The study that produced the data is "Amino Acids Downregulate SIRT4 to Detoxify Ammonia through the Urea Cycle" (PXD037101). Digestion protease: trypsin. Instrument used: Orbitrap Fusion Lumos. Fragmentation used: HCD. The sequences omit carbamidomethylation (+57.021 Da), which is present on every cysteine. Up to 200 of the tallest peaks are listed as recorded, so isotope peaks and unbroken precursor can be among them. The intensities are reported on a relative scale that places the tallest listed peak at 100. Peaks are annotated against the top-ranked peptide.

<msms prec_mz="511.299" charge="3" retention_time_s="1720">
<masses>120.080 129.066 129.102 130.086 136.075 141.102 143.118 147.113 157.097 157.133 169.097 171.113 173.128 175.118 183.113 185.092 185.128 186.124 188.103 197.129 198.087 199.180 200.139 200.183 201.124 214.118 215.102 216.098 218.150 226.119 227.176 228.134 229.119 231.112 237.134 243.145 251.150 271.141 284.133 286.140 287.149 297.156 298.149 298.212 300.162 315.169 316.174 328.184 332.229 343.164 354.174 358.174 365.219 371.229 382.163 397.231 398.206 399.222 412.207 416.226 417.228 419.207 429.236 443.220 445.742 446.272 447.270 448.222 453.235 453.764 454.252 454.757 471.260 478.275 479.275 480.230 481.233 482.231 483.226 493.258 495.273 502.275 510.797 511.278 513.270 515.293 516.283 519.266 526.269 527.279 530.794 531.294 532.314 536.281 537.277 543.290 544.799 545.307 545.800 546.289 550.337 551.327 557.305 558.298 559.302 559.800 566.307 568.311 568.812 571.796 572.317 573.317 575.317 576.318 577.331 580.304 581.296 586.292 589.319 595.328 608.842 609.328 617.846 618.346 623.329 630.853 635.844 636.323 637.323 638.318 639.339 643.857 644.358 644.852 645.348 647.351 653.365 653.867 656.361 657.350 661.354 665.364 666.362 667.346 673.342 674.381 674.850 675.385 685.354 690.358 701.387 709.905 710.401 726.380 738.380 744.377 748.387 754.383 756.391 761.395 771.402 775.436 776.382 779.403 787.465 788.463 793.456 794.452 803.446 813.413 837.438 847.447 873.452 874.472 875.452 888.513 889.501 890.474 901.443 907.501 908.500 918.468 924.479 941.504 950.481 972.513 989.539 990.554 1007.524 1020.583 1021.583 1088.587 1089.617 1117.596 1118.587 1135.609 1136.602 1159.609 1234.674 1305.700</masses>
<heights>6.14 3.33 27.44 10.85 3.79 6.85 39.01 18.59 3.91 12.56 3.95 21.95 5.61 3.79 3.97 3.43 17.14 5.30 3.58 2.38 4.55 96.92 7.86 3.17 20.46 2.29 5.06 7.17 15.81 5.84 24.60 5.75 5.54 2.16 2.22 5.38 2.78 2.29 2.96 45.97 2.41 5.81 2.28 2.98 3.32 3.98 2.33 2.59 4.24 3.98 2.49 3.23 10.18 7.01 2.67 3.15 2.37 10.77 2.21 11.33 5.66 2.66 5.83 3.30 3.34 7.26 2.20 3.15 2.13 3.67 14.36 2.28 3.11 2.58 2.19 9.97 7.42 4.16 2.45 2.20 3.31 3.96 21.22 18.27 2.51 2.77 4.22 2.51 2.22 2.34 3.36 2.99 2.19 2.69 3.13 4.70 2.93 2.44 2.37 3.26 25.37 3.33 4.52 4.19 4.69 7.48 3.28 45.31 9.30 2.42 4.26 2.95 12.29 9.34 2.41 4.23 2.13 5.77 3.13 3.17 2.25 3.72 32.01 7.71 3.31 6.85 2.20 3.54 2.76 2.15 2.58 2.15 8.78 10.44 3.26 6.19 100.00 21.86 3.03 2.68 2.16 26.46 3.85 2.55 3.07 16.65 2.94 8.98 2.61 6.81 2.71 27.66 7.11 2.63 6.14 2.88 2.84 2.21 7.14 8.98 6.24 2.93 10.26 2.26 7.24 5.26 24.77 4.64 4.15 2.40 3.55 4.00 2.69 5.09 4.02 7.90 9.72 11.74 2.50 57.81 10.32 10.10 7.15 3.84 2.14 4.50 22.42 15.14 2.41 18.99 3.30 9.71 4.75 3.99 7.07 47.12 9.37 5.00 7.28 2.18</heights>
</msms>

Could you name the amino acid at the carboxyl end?
The residue is lysine (K).

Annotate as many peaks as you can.
147.113  y1
550.337  y4
665.364  y5
793.456  y6
397.231  y6++
907.501  y7
454.252  y7++
1020.583  y8
1135.609  y9
568.311  y9++
1305.700  y11
653.365  y11++
709.905  y12++
227.176  b2
129.102  y1-H2O
130.086  y1-NH3
647.351  y5-H2O
775.436  y6-H2O
889.501  y7-H2O
890.474  y7-NH3
445.742  y7-NH3++
502.275  y8-NH3++
1117.596  y9-H2O
1118.587  y9-NH3
559.302  y9-H2O++
559.800  y9-NH3++
644.358  y11-H2O++
644.852  y11-NH3++
701.387  y12-NH3++
199.180  a2
143.118  int. IG-CO
171.113  int. IG
200.139  int. IN-CO
201.124  int. ID-CO
228.134  int. IN
229.119  int. ID
243.145  int. NK
286.140  int. GID
343.164  int. DIN
358.174  int. NKD
399.222  int. IGID
471.260  int. DINK
120.080  Imm-F
200.183  a2 isotope
454.757  y7++ isotope
568.812  y9++ isotope
645.348  y11-NH3++ isotope
653.867  y11++ isotope
666.362  y5 isotope
710.401  y12++ isotope
794.452  y6 isotope
908.500  y7 isotope
1021.583  y8 isotope
1136.602  y9 isotope

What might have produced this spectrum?
IIGIDINKDKFQK, probability 99%

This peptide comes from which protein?
All-trans-retinol dehydrogenase [NAD(+)] ADH7 (Adh7, Q64437), residues 219 to 231.

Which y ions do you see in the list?
y1, y4, y5, y6, y7, y8, y9, y11 and y12.

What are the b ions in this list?
b2.

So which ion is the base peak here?
The peak at m/z 653.365 comes from y11++, that is, the last 11 residues (GIDINKDKFQK), charge 2+.